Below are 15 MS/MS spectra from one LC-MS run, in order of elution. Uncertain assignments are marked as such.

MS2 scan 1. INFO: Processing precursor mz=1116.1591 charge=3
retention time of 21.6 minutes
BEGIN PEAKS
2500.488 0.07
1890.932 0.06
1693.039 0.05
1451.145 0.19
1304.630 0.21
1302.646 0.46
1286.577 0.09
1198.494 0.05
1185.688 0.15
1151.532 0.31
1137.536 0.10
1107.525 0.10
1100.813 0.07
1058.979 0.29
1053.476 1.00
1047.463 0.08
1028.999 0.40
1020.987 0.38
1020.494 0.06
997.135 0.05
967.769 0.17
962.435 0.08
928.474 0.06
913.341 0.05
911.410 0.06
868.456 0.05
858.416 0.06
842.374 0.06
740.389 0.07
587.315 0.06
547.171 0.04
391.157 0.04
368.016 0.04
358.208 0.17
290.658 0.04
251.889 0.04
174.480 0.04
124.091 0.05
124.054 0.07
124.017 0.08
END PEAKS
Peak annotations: no ion series assigned
Assignment: no reliable match

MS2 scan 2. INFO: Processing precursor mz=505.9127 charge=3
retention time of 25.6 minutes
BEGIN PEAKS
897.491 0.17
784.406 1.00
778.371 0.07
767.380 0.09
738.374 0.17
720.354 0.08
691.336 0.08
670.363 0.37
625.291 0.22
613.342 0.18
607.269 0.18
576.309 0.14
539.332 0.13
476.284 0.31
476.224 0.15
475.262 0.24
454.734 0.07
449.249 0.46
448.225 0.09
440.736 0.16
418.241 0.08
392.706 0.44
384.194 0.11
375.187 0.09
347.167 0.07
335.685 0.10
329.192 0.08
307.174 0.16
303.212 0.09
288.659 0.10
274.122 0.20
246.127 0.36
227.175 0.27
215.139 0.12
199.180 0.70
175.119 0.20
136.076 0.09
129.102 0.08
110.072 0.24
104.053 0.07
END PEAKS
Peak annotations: 104.053 -> immonium M, 110.072 -> immonium H, 129.102 -> y_1-H2O, 215.139 -> a_2, 288.659 -> y_5 2+, 303.212 -> y_2, 418.241 -> y_3, 475.262 -> y_4, 476.224 -> b_4-H2O, 576.309 -> y_5, 607.269 -> b_11 2+, 691.336 -> y_6, 720.354 -> b_6-H2O, 778.371 -> y_7
Assignment: ELNHMLSDTGN(deam)RK (tentative); ELNHMLSDTGNR(cit)K (tentative)

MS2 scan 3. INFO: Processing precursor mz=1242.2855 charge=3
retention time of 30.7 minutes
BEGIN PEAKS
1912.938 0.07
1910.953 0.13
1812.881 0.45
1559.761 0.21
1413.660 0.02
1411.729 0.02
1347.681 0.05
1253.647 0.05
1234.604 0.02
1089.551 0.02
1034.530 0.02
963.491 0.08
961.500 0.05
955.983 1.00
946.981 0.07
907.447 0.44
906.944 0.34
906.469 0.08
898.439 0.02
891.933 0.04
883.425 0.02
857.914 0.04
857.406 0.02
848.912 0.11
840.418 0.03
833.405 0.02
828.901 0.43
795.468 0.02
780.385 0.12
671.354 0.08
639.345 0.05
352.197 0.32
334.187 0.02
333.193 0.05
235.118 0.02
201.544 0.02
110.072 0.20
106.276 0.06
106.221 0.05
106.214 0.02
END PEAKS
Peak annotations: no ion series assigned
Assignment: unassigned

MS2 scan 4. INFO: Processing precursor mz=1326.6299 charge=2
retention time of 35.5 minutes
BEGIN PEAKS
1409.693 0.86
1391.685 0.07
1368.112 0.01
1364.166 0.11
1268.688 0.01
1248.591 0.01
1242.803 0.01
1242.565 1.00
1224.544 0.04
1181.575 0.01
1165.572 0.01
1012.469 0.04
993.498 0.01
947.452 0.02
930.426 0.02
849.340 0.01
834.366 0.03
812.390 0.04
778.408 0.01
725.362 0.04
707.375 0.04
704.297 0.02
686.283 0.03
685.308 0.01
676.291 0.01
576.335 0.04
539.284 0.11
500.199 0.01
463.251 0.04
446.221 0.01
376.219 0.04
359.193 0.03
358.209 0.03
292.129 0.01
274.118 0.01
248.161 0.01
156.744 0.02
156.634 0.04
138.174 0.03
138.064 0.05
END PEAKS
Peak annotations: 725.362 -> y_5-NH3, 834.366 -> b_7, 947.452 -> b_8, 1242.565 -> y_10, 1248.591 -> y_21-NH3 2+
Assignment: HSVMMTFLSNM(ox)LRDDGGFEYKR picked at isotope +2 (speculative)

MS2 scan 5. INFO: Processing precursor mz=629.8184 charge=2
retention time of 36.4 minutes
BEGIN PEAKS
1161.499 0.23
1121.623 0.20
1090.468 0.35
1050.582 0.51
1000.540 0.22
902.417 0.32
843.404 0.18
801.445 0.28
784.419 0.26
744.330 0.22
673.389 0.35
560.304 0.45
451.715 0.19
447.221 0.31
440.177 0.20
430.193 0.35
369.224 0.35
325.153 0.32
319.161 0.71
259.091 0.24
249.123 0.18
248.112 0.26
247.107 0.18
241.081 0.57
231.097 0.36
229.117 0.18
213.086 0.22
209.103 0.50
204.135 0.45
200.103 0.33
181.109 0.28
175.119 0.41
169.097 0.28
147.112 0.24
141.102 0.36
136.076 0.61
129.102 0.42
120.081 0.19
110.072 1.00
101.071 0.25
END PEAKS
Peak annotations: 101.071 -> immonium Q, 129.102 -> y_1-H2O, 147.112 -> y_1, 204.135 -> y_2, 231.097 -> a_2, 241.081 -> b_2-H2O, 259.091 -> b_2, 319.161 -> y_3, 430.193 -> y_4-NH3, 440.177 -> b_4-H2O, 447.221 -> y_4, 560.304 -> y_5, 673.389 -> y_6, 784.419 -> y_7-NH3, 801.445 -> y_7, 1000.540 -> y_9
Assignment: EEAQQLLQN(deam)GK (firm)
Mods: deamidation on N9
Elemental formula: C52H87N15O21
Theoretical neutral mass: 1257.6201 Da
Matched intensity: 42%
Order not shown by the fragments: A3-Q4

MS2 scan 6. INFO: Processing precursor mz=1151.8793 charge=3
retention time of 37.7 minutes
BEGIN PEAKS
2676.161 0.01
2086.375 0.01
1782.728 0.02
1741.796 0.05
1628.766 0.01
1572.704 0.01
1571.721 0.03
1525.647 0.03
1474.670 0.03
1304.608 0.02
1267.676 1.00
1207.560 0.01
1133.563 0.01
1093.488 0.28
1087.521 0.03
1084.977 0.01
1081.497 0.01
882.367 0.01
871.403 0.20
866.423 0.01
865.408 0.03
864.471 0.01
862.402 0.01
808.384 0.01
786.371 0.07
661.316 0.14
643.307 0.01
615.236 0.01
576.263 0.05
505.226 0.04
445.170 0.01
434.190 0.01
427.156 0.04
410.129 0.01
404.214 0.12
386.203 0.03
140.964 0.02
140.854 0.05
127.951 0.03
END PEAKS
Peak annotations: 576.263 -> y_5-NH3, 786.371 -> y_14 2+, 862.402 -> y_16-H2O 2+, 871.403 -> y_16 2+, 882.367 -> y_7, 1571.721 -> y_14, 1628.766 -> y_15, 1741.796 -> y_16
Assignment: SSFLVDC(cam)SKAGSN(deam)MLLIGVHGPTTPC(cam)EEVSMK picked at isotope +1 (speculative); SSFLVDC(cam)SKAGSNMLLIGVHGPTTPC(cam)EEVSMK picked at isotope +2 (speculative)

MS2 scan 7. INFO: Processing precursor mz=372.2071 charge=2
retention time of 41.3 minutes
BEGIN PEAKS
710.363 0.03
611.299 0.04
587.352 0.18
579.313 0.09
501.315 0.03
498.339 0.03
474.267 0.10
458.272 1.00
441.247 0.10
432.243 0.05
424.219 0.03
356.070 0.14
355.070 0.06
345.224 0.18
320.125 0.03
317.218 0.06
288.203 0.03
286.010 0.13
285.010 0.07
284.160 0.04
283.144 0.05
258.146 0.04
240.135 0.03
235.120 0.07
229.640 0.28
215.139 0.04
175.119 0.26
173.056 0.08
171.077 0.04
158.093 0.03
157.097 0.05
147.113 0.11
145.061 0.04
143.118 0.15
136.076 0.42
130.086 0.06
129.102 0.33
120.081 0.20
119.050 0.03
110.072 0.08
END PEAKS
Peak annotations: 145.061 -> a_2, 158.093 -> y_1-NH3, 171.077 -> internal P(ox)G, 173.056 -> b_2, 175.119 -> y_1, 229.640 -> y_4 2+, 258.146 -> a_3, 284.160 -> internal GLP(ox), 288.203 -> y_2, 345.224 -> y_3, 441.247 -> y_4-NH3, 458.272 -> y_4
Assignment: DGLP(ox)GLR (good)
Mods: oxidation on P4
Elemental formula: C31H54N10O11
Theoretical neutral mass: 742.3974 Da
Matched intensity: 44%
Order not shown by the fragments: D1-G2

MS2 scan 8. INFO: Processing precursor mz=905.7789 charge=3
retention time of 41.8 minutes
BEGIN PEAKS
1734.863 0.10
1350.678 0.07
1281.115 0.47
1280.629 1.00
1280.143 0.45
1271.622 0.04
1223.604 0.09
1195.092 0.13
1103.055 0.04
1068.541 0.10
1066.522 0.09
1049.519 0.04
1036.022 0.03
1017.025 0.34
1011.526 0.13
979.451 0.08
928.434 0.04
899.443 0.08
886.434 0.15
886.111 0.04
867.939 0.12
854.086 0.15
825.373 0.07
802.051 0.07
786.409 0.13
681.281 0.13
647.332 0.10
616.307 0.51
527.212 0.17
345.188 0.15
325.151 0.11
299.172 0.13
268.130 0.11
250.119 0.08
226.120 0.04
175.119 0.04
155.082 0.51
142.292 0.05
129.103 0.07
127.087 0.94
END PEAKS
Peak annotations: no ion series assigned
Assignment: unknown

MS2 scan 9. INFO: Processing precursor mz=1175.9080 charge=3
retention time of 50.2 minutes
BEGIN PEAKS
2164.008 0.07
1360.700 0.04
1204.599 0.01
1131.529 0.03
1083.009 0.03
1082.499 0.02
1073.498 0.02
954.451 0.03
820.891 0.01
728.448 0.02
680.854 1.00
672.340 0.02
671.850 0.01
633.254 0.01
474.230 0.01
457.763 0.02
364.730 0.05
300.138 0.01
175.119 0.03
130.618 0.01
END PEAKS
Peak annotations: 671.850 -> y_12-H2O 2+, 672.340 -> y_12-NH3 2+, 680.854 -> y_12 2+, 1073.498 -> b_10-H2O, 1204.599 -> b_11, 1360.700 -> y_12, 2164.008 -> b_20
Assignment: QSMTLSSEVQIPDFDVDLGTILRVNDESTEGK picked at isotope +2 (tentative)

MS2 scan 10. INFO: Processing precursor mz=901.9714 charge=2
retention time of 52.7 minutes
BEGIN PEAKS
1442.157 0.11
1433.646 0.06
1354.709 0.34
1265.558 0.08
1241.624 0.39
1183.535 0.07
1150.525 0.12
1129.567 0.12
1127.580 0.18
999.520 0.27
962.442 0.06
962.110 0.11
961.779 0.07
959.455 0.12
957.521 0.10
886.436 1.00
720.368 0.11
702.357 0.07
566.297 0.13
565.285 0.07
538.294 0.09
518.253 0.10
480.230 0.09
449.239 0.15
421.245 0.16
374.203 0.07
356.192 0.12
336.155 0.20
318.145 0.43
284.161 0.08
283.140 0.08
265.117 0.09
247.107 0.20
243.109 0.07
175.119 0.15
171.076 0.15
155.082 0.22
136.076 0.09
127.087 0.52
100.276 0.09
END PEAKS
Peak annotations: no ion series assigned
Assignment: none found

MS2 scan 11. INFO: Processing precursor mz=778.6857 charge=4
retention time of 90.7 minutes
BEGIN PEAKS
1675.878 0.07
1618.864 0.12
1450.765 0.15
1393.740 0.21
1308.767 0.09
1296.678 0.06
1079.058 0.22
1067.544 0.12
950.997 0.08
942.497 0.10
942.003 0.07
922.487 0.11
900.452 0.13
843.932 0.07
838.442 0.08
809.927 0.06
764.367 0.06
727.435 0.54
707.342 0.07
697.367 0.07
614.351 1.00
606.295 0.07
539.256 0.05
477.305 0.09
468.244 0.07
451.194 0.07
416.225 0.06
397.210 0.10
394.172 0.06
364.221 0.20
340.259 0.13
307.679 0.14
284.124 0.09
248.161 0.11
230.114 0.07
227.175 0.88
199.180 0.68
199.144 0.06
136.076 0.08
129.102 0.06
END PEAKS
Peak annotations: no ion series assigned
Assignment: no peptide assigned

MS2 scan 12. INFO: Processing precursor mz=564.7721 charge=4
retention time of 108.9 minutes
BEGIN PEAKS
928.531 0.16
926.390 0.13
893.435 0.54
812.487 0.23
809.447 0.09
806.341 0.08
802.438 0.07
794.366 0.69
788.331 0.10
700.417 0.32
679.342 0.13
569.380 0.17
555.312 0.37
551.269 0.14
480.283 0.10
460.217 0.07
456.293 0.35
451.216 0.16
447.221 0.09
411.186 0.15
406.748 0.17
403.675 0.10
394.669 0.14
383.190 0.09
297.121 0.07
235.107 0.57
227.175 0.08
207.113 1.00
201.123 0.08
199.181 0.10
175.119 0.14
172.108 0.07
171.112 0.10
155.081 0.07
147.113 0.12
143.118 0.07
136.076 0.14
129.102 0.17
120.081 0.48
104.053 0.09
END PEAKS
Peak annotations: 104.053 -> immonium M, 129.102 -> y_1-H2O, 147.113 -> y_1, 394.669 -> b_7-H2O 2+, 403.675 -> b_7 2+, 451.216 -> b_8-H2O 2+, 460.217 -> b_8 2+, 551.269 -> y_4, 788.331 -> b_7-H2O, 806.341 -> b_7, 926.390 -> y_7
Assignment: HSHDEISILSPLSQC(cam)C(cam)MIK picked at isotope +1 (good)
Mods: carbamidomethylation on C15 and carbamidomethylation on C16
Elemental formula: C94H155N27O31S3
Theoretical neutral mass: 2254.0544 Da
Matched intensity: 16%
Order not shown by the fragments: H1-S7, L9-L12, S13-C15, C16-I18

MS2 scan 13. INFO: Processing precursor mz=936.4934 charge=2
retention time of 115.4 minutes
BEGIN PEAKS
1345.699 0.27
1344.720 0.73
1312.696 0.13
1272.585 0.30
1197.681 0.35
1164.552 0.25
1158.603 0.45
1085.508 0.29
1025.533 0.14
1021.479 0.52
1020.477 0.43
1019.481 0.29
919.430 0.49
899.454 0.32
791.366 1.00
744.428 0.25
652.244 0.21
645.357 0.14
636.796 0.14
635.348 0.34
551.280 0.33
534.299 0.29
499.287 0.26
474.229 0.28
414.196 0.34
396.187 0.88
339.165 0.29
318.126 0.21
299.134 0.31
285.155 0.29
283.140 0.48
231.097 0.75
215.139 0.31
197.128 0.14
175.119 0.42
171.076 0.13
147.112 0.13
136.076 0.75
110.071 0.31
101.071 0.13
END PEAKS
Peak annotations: 101.071 -> immonium Q, 147.112 -> y_1, 215.139 -> a_2, 285.155 -> internal ING, 339.165 -> b_3-H2O, 396.187 -> b_4-H2O, 414.196 -> b_4, 499.287 -> y_4-NH3, 645.357 -> y_5, 744.428 -> y_6, 1158.603 -> y_10, 1344.720 -> y_12
Assignment: EINGISVANQTVEQLQK picked at isotope +1 (fair)

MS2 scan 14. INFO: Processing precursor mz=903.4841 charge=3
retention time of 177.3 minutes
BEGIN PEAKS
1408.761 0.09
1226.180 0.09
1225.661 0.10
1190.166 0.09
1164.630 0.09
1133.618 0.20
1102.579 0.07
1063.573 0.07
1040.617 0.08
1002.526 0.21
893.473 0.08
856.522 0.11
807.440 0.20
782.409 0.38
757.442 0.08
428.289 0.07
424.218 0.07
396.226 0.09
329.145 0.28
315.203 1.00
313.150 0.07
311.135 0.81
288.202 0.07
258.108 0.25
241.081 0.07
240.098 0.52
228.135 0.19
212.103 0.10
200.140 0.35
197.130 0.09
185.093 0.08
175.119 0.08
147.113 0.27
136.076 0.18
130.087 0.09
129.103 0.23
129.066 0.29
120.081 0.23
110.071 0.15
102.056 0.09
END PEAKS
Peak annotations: 102.056 -> a_1, 110.071 -> immonium H, 129.103 -> y_1-H2O, 130.087 -> y_1-NH3, 147.113 -> y_1, 200.140 -> y_2-H2O, 240.098 -> b_2-H2O, 241.081 -> b_2-NH3, 258.108 -> b_2, 311.135 -> b_3-H2O, 315.203 -> y_3, 329.145 -> b_3, 424.218 -> b_4-H2O, 428.289 -> y_4, 757.442 -> y_7, 856.522 -> y_8, 1040.617 -> y_10, 1133.618 -> y_21 2+, 1190.166 -> y_22 2+, 1225.661 -> y_23 2+
Assignment: EQALSTLQLEHTSTQALVSELLPAK picked at isotope +1 (good)
Mods: none
Elemental formula: C118H199N31O41
Theoretical neutral mass: 2706.4440 Da
Matched intensity: 64%
Order not shown by the fragments: E1-Q2, S5-Q15, A16-L17, S19-L21, P23-A24

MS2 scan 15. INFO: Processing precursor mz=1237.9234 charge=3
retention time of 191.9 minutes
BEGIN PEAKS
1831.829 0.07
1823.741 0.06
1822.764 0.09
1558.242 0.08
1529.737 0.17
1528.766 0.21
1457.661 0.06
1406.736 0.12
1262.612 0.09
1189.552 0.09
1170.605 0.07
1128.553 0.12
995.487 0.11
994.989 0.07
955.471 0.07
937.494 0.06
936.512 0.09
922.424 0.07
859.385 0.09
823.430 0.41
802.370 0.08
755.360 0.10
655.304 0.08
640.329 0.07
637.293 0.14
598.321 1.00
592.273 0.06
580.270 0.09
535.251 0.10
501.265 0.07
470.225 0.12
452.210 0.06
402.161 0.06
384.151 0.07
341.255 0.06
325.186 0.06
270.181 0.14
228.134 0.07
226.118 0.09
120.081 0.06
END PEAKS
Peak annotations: 120.081 -> immonium F, 226.118 -> internal PQ, 325.186 -> internal AGPV, 384.151 -> b_5-H2O, 402.161 -> b_5, 452.210 -> internal PPQE, 501.265 -> y_4, 535.251 -> internal PP(ox)GPP(ox)G, 580.270 -> b_7-H2O, 598.321 -> y_5, 637.293 -> b_8-H2O, 655.304 -> b_8, 823.430 -> y_7, 922.424 -> b_11, 936.512 -> y_8, 994.989 -> y_18 2+, 995.487 -> y_18 2+ iso1, 1128.553 -> y_21 2+, 1170.605 -> y_10, 1189.552 -> b_14
Assignment: TGDAGPVGPP(ox)GPP(ox)GPP(ox)GP(ox)PGPPSAGFDFSFLPQPPQEK (speculative); TGDAGPVGP(ox)PGPP(ox)GPP(ox)GPP(ox)GPPSAGFDFSFLPQPPQEK (speculative)

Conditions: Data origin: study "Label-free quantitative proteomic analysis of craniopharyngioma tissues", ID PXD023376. This one is from Homo sapiens. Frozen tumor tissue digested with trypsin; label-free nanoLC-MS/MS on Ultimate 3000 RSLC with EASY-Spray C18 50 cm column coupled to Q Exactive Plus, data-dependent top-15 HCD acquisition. Sample conditions: material: tumor tissue; clinical group: papillary craniopharyngioma. The proteins underwent trypsin digestion. Note that the data were acquired on Q Exactive Plus with HCD fragmentation.